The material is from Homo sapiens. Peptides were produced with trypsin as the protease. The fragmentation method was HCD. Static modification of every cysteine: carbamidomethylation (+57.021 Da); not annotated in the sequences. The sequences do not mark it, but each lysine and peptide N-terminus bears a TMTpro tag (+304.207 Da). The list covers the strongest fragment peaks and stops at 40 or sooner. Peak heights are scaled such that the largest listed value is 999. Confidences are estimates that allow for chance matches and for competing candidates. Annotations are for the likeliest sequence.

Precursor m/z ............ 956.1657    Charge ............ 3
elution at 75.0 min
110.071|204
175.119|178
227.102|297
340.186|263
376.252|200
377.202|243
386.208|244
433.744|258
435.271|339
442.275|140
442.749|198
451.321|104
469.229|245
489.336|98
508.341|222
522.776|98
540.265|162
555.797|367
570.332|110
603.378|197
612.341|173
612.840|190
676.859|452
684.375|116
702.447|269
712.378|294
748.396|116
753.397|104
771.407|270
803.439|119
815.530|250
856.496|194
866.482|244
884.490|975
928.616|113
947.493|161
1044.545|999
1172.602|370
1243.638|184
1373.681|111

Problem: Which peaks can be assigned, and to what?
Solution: 175.119 y1 +R | 435.271 y3 +LF | 803.439 y7 | 947.493 y9 +GS | 1044.545 y10 +P | 522.776 y10^2 | 1172.602 y12 +GA | 1243.638 y13 +A | 442.275 b1 +H | 570.332 b2 +Q | 684.375 b3 +N | 771.407 b4 +S | 386.208 b4^2 | 884.490 b5 +L | 442.749 b5^2 | 555.797 b7^2 +PE | 612.341 b8^2 +L | 676.859 b9^2 +E | 712.378 b10^2 +A | 753.397 b4-H2O | 377.202 b4-H2O^2 | 866.482 b5-H2O | 433.744 b5-H2O^2 | 856.496 a5 | 227.102 int(PE) | 340.186 int(LPE) | 469.229 int(PELE) | 540.265 int(PELEA) | 110.071 imm H | 612.840 b8^2 iso1

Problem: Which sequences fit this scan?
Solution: HQNSLPELEAAEAGAPGSGPVDLFR 90%

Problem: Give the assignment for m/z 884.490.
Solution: m/z 884.490, ion b5, the first 5 residues (HQNSL), charge 1+.

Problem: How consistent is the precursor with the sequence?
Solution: We calculate m/z 956.1600, so the error is +6.0 ppm.

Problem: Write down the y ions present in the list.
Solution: y1, y3, y7, y9, y10, y12 and y13.

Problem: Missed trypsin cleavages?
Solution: No site was missed.